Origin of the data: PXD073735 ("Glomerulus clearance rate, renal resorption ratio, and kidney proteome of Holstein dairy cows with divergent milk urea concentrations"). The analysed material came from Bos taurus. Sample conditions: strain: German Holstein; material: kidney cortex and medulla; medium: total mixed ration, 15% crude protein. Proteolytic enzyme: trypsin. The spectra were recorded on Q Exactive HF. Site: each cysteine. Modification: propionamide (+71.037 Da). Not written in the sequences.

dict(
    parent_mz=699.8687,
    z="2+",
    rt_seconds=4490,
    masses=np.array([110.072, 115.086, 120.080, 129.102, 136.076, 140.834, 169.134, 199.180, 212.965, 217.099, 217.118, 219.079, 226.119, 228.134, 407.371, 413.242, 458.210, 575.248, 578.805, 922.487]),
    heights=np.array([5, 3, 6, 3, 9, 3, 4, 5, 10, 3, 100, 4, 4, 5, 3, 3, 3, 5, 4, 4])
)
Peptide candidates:
  AM[Oxidation]INEIANLPVPT | medium
Measured neutral mass: 1397.723 Da
Peak annotations:
217.118	y2
219.079	b2
228.134	int(IN)
413.242	y4
575.248	b5